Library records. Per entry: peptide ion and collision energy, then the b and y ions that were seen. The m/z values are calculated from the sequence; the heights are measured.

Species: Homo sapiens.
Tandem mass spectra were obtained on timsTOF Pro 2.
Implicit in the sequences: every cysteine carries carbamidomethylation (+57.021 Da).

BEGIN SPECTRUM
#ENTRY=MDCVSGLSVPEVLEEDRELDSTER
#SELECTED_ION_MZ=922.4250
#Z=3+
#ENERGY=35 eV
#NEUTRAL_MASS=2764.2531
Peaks
407.105  100 <b(3)>,
492.241  45 <y(4)>,
506.174  26 <b(4)>,
593.206  39 <b(5)>,
650.227  39 <b(6)>,
763.311  42 <b(7)>,
795.884  33 <y(13) 2+>,
850.343  36 <b(8)>,
860.405  49 <y(14) 2+>,
908.932  31 <y(15) 2+>,
949.412  19 <b(9)>,
958.466  32 <y(16) 2+>,
958.940  34 <b(17) 2+>,
1001.982  39 <y(17) 2+>,
1058.524  35 <y(18) 2+>,
1087.035  59 <y(19) 2+>,
1130.551  93 <y(20) 2+>,
1137.517  47 <b(20) 2+>,
1180.085  53 <y(21) 2+>,
1260.100  51 <y(22) 2+>
END SPECTRUM

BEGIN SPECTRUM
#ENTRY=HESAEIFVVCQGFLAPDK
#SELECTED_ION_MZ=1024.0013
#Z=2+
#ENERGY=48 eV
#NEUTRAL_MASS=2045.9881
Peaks
354.141  50 <b(3)>,
359.193  60 <y(3)>,
430.230  100 <y(4)>,
554.221  81 <b(5)>,
667.305  20 <b(6)>,
747.404  38 <y(7)>,
814.373  42 <b(7)>,
875.462  53 <y(8)>,
913.441  27 <b(8)>,
1012.510  61 <b(9)>,
1035.493  30 <y(9)>,
1172.541  31 <b(10)>,
1357.620  23 <b(12)>,
1380.698  29 <y(12)>
END SPECTRUM

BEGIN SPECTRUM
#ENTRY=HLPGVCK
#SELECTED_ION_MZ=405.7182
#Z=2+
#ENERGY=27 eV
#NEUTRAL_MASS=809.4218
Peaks
251.150  30 <b(2)>,
307.143  40 <y(2)>,
405.224  27 <b(4)>,
406.212  16 <y(3)>,
463.233  23 <y(4)>,
560.286  100 <y(5)>,
673.370  28 <y(6)>
END SPECTRUM

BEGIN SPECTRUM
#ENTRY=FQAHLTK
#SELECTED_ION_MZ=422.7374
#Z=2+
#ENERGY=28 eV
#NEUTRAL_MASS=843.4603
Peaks
361.245  81 <y(3)>,
484.230  60 <b(4)>,
569.341  100 <y(5)>,
597.314  53 <b(5)>,
697.399  56 <y(6)>
END SPECTRUM

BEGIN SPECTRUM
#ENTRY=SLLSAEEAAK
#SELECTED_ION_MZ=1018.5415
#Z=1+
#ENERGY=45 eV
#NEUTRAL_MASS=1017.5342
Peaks
618.309  66 <y(6)>,
705.341  95 <y(7)>,
730.362  85 <b(7)>,
801.399  88 <b(8)>,
872.436  100 <b(9)>
END SPECTRUM

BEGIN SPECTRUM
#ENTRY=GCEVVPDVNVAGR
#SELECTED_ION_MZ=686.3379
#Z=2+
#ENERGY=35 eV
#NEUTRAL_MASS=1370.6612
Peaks
347.102  65 <b(3)>,
446.170  36 <b(4)>,
516.289  43 <y(5)>,
545.239  52 <b(5)>,
615.357  45 <y(6)>,
730.384  33 <y(7)>,
827.437  100 <y(8)>,
926.505  72 <y(9)>,
1025.574  27 <y(10)>,
1154.616  45 <y(11)>
END SPECTRUM

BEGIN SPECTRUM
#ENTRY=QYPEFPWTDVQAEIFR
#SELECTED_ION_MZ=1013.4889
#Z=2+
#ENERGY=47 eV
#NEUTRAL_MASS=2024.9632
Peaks
292.129  64 <b(2)>,
322.187  83 <y(2)>,
518.225  56 <b(4)>,
564.314  67 <y(4)>,
635.351  54 <y(5)>,
665.293  100 <b(5)>,
762.346  40 <b(6)>,
763.410  21 <y(6)>,
862.478  63 <y(7)>,
948.425  63 <b(7)>,
977.505  34 <y(8)>,
1078.553  39 <y(9)>,
1361.685  39 <y(11)>
END SPECTRUM

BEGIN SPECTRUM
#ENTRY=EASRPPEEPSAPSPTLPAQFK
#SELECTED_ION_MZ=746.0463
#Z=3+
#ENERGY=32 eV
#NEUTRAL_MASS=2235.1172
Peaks
294.181  82 <y(2)>,
384.188  86 <b(7) 2+>,
444.220  47 <b(4)>,
448.709  48 <b(8) 2+>,
451.261  78 <y(8) 2+>,
540.751  99 <b(10) 2+>,
543.303  75 <y(10) 2+>,
578.822  58 <y(11) 2+>,
590.330  47 <y(5)>,
624.796  90 <b(12) 2+>,
670.864  59 <y(13) 2+>,
703.414  62 <y(6)>,
767.363  64 <b(15) 2+>,
767.368  59 <b(7)>,
804.461  62 <y(7)>,
896.411  82 <b(8)>,
901.514  100 <y(8)>,
988.546  46 <y(9)>,
1080.496  26 <b(10)>,
1085.599  83 <y(10)>,
1151.533  45 <b(11)>,
1156.636  27 <y(11)>,
1243.668  42 <y(12)>
END SPECTRUM